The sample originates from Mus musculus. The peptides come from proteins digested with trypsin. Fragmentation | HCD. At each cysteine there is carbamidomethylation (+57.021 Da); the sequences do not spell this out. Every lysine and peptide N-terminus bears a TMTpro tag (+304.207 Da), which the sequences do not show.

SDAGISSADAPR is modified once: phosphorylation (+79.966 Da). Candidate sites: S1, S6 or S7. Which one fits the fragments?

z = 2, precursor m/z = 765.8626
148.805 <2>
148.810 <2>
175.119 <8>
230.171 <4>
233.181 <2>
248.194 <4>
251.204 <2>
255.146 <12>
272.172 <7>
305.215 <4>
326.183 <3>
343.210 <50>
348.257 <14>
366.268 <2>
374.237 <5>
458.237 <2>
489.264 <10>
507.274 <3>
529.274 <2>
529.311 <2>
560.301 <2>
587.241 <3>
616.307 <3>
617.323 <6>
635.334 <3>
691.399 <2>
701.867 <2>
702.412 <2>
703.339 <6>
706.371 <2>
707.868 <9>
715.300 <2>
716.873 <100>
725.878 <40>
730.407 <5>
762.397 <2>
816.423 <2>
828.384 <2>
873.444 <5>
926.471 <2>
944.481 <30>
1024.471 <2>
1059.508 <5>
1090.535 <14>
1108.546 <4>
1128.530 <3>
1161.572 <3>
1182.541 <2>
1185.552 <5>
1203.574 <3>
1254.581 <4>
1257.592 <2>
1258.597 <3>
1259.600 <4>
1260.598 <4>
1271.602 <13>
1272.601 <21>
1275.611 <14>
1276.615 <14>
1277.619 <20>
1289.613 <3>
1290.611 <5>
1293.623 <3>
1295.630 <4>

Putting the modification on S1 matches y7 at 703.339, y9 at 873.444 and y10 at 944.481; putting it on S6 does not. On the basis of y7 at 703.339, y9 at 873.444 and y10 at 944.481, the site that fits is S1, not S7. Result: site S1, S(ph)DAGISSADAPR.

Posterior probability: 99%
Assigned peaks: 175.12 y1, 255.15 y2-NH3, 272.17 y2, 305.22 cleaved tag, 326.18 y3-NH3, 343.21 y3, 458.24 y4, 489.26 b2-H3PO4, 529.27 y5, 560.30 b3-H3PO4, 587.24 b2, 616.31 y6, 617.32 b4-H3PO4, 703.34 y7, 715.30 b4, 716.87 parent-H3PO4++, 730.41 b5-H3PO4, 816.42 y8, 828.38 b5, 873.44 y9, 926.47 y10-H2O, 944.48 y10, 1059.51 y11, 1090.54 b9-H3PO4, 1161.57 b10-H3PO4